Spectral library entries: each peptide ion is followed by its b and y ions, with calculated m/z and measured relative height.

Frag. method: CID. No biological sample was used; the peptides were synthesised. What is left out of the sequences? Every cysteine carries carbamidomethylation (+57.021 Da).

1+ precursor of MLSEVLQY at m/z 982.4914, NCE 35
310.140,2 [y2]
423.224,6 [y3]
461.206,7 [b4]
522.292,5 [y4]
560.275,44 [b5]
651.335,4 [y5]
673.359,57 [b6]
738.367,10 [y6]
801.417,100 [b7]
851.451,2 [y7]

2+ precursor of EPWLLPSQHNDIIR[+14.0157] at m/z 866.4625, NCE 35
302.219,1 [y2]
413.182,2 [b3]
415.303,2 [y3]
526.266,4 [b4]
547.291,13 [y9++]
603.833,11 [y10++]
639.350,12 [b5]
644.373,4 [y5]
659.315,3 [b11++]
660.375,5 [y11++]
715.857,2 [b12++]
736.403,3 [b6]
753.415,15 [y12++]
772.399,7 [b13++]
781.432,7 [y6]
801.941,13 [y13++]
823.435,4 [b7]
909.490,3 [y7]
996.522,3 [y8]
1088.552,3 [b9]
1093.575,100 [y9]
1206.659,11 [y10]
1319.743,3 [y11]
1430.706,3 [b12]

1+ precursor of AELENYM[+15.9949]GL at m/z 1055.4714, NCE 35
336.159,12 [y3]
443.214,8 [b4]
499.222,29 [y4]
557.257,11 [b5]
613.265,53 [y5]
720.320,75 [b6]
742.308,15 [y6]
855.392,70 [y7]
867.355,100 [b7]
924.377,40 [b8]
984.434,2 [y8]

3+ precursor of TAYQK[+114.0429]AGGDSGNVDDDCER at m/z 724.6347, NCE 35
336.155,4 [b3]
353.680,1 [b5++]
389.198,2 [b6++]
405.140,1 [y6++]
446.220,1 [b8++]
454.674,8 [y7++]
464.192,9 [y3]
503.733,1 [b9++]
511.696,4 [y8++]
540.207,2 [y9++]
547.249,3 [b10++]
575.760,5 [b11++]
579.219,11 [y4]
583.723,6 [y10++]
632.781,17 [b12++]
641.236,4 [y11++]
669.747,9 [y12++]
682.315,36 [b13++]
694.246,11 [y5]
698.258,25 [y13++]
706.352,36 [b5]
733.776,3 [y14++]
739.829,2 [b14++]
777.389,13 [b6]
797.342,3 [b15++]
809.273,100 [y6]
834.410,6 [b7]
854.845,28 [y15++]
891.432,2 [b8]
908.341,16 [y7]
918.874,12 [y16++]
934.871,2 [b17++]
1000.406,18 [y17++]
1006.459,5 [b9]
1022.384,4 [y8]
1035.925,1 [y18++]
1079.406,3 [y9]
1093.491,2 [b10]
1150.512,3 [b11]
1166.438,2 [y10]
1264.555,2 [b12]

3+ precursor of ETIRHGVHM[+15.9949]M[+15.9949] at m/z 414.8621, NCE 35
166.053,21 [y1]
231.098,8 [b2]
303.622,8 [y5++]
313.089,42 [y2]
319.174,17 [b5++]
344.182,8 [b3]
347.685,8 [b6++]
372.152,38 [y6++]
397.219,100 [b7++]
450.148,12 [y3]
465.749,54 [b8++]
506.744,54 [y8++]
539.267,33 [b9++]
549.216,12 [y4]
557.268,12 [y9++]
606.237,8 [y5]

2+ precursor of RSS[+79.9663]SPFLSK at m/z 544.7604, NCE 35
234.145,61 [y2]
244.140,40 [b2]
296.179,3 [y5++]
298.115,1 [b5++]
339.695,2 [y6++]
347.229,22 [y3]
411.139,5 [b3]
423.194,8 [y7++]
428.192,2 [b7++]
466.710,5 [y8++]
471.708,22 [b8++]
494.297,11 [y4]
498.171,8 [b4]
591.350,38 [y5]
595.224,5 [b5]
678.382,100 [y6]
742.292,34 [b6]
845.380,40 [y7]
855.376,76 [b7]
932.412,4 [y8]
942.408,10 [b8]

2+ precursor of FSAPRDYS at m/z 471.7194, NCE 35
235.108,36 [b2]
269.113,8 [y2]
270.624,2 [y4++]
306.145,5 [b3]
319.151,3 [y5++]
337.666,1 [b6++]
354.669,26 [y6++]
384.140,1 [y3]
398.185,4 [y7++]
403.198,1 [b4]
419.198,20 [b7++]
540.241,3 [y4]
559.299,2 [b5]
637.294,100 [y5]
674.326,10 [b6]
708.331,89 [y6]
795.363,18 [y7]
837.389,11 [b7]

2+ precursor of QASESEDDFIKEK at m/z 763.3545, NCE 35
276.155,15 [y2]
287.135,1 [b3]
404.250,32 [y3]
416.178,7 [b4]
447.732,2 [y7++]
503.210,2 [b5]
512.253,2 [y8++]
517.334,16 [y4]
555.769,33 [y9++]
620.291,6 [y10++]
625.780,3 [b11++]
632.252,10 [b6]
663.807,64 [y11++]
664.403,100 [y5]
690.302,24 [b12++]
699.325,22 [y12++]
747.279,22 [b7]
779.430,75 [y6]
862.306,22 [b8]
894.457,47 [y7]
1009.375,4 [b9]
1023.499,26 [y8]
1110.531,68 [y9]
1122.459,19 [b10]
1239.574,12 [y10]
1250.554,6 [b11]
1326.606,43 [y11]
1379.596,10 [b12]
1397.643,5 [y12]

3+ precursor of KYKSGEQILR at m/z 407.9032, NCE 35
175.119,19 [y1]
201.147,3 [y3++]
254.150,19 [b4++]
265.176,3 [y4++]
282.661,2 [b5++]
288.203,22 [y2]
292.166,14 [b2]
329.698,10 [y5++]
347.182,8 [b6++]
358.208,7 [y6++]
401.287,64 [y3]
420.261,2 [b3]
465.772,20 [y8++]
467.753,7 [b8++]
507.293,2 [b4]
524.295,19 [b9++]
529.346,22 [y4]
547.304,100 [y9++]
658.388,5 [y5]
693.357,3 [b6]
715.410,3 [y6]
802.442,14 [y7]

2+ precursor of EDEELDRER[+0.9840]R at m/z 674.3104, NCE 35
245.077,1 [b2]
332.204,23 [y2]
374.119,2 [b3]
423.233,7 [y6++]
444.191,1 [b7++]
461.247,3 [y3]
487.754,10 [y7++]
503.162,3 [b4]
552.276,100 [y8++]
587.255,1 [b9++]
609.789,16 [y9++]
616.246,3 [b5]
617.348,26 [y4]
731.273,11 [b6]
732.375,3 [y5]
887.374,5 [b7]
1016.417,45 [b8]
1103.544,1 [y8]
1173.502,4 [b9]

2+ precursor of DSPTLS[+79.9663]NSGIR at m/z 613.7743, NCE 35
175.119,1 [y1]
345.224,3 [y3]
401.167,3 [b4]
464.218,6 [y8++]
512.745,100 [y9++]
514.251,10 [b5]
556.261,17 [y10++]
713.298,30 [y6]
826.382,7 [y7]
927.430,3 [y8]
1024.482,2 [y9]
1052.430,2 [b10]

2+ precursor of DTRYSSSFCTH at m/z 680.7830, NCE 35
257.124,2 [y2]
417.155,2 [y3]
564.224,2 [y4]
623.278,100 [b5]
651.255,3 [y5]
710.310,1 [b6]
738.288,2 [y6]
797.342,2 [b7]
825.320,2 [y7]
944.411,6 [b8]
988.383,3 [y8]
1104.442,6 [b9]
1205.489,12 [b10]